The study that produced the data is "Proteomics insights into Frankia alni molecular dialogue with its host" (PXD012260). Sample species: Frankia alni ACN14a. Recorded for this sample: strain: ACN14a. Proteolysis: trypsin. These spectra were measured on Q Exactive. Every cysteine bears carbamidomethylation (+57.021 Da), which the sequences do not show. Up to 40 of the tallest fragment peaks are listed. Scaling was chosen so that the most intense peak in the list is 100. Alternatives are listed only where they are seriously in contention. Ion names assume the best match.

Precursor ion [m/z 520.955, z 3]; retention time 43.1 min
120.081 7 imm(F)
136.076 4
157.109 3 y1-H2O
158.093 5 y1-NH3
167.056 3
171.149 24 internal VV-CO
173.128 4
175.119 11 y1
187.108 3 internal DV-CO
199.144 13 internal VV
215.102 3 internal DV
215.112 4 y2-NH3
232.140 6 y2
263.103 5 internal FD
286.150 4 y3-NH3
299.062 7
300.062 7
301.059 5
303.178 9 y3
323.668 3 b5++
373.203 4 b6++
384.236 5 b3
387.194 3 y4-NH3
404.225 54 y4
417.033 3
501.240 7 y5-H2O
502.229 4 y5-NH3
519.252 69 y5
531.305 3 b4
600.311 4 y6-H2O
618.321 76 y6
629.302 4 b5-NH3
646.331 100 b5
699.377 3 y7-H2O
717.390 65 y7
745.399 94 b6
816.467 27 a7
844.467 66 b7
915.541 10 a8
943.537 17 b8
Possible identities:
* RQVFDVVVVDTAGR, 99%
Cleavages seen: 11 of 13
Precursor neutral mass: 1559.843 Da
Stretches of unproven order: R1-V3